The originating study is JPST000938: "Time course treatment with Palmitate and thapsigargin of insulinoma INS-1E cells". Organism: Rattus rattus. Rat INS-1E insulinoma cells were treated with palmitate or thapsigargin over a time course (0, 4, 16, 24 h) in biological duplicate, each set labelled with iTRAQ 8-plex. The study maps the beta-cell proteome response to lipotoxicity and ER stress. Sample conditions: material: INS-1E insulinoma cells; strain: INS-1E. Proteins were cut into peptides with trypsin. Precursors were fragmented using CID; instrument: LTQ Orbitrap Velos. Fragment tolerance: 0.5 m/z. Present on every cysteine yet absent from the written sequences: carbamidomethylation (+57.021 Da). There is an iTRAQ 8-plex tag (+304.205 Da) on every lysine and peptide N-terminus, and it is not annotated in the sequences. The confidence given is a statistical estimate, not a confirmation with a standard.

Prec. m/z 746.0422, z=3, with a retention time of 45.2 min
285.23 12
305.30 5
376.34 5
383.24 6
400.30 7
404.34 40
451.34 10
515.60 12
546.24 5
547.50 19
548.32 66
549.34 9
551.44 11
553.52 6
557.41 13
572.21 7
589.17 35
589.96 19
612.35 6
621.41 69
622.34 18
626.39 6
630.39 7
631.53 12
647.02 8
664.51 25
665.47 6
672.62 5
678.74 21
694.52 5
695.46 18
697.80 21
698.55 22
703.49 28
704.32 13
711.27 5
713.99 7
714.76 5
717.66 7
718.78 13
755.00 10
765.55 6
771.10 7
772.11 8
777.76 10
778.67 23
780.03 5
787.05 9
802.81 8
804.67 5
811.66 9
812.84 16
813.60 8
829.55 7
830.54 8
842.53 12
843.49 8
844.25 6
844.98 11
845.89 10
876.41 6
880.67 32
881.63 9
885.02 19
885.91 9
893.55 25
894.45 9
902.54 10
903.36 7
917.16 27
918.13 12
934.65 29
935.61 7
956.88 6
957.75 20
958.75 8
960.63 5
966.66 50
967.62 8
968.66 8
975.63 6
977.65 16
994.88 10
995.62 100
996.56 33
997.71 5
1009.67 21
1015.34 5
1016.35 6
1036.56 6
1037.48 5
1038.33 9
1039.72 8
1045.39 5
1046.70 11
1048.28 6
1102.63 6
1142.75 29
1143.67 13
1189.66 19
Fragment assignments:
451.34  y1
695.46  y3
842.53  y4
621.41  y7(2+)
787.05  y10(2+)
917.16  y12(2+)
404.34  b1
551.44  b2
664.51  b3
765.55  b4
880.67  b5
995.62  b6
1142.75  b7
697.80  b9(2+)
844.98  b11(2+)
893.55  b12(2+)
631.53  b8-18(2+)
376.34  a1
665.47  b3+i
881.63  b5+i
996.56  b6+i
1143.67  b7+i
Putative peptide: VFITDDFHDM(+15.99)M(+15.99)PK
ID confidence: 99%
Monoisotopic mass: 2235.1165 Da; Observed mass: 2235.105 Da